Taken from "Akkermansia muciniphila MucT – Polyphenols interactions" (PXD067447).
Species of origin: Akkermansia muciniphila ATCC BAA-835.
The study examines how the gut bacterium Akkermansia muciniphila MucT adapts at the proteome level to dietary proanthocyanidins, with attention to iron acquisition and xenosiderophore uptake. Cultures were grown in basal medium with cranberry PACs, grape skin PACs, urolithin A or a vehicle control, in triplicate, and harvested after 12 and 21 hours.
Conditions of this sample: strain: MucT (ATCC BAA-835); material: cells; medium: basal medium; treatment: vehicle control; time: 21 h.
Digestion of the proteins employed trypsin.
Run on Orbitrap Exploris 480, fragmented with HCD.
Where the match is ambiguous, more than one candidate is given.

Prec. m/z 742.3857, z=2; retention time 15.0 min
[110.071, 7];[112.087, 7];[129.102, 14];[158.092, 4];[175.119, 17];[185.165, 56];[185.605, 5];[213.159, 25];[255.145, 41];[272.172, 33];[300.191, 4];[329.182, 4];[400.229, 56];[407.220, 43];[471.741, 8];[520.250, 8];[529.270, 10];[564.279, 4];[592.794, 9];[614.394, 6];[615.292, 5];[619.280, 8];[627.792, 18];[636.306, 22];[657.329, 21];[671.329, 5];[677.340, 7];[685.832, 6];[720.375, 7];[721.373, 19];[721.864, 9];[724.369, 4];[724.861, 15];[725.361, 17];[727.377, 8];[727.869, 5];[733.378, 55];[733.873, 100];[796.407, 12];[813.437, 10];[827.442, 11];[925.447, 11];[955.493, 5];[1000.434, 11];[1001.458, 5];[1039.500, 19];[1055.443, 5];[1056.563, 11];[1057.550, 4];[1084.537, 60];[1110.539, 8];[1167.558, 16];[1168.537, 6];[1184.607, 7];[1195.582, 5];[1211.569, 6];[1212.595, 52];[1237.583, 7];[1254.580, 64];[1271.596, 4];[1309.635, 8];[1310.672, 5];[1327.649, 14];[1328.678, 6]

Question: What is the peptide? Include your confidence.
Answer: {"LVSGANERQEQPR": "99%"}

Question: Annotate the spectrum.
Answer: 112.09 = immonium R-NH3, 158.09 = y1-NH3, 175.12 = y1, 185.17 = a2, 213.16 = b2, 255.15 = y2-NH3, 272.17 = y2, 300.19 = b3, 400.23 = y3, 407.22 = y6 2+, 471.74 = y7 2+, 520.25 = y8-NH3 2+, 529.27 = y4, 564.28 = y9 2+, 592.79 = y10 2+, 627.79 = y11-NH3 2+, 636.31 = y11 2+, 657.33 = y5, 671.33 = b7, 733.38 = precursor-H2O 2+, 733.87 = precursor-NH3 2+, 796.41 = y6-NH3, 813.44 = y6, 827.44 = b8, 925.45 = y7-NH3, 955.49 = b9, 1039.50 = y8-NH3, 1084.54 = b10, 1110.54 = y9-NH3, 1167.56 = y10-NH3, 1184.61 = a11, 1195.58 = b11-NH3, 1212.60 = b11, 1254.58 = y11-NH3, 1271.60 = y11, 1309.64 = b12

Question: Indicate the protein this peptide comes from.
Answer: RNP-1 like RNA-binding protein (Amuc_0967, B2UQR4), residues 171 to 183.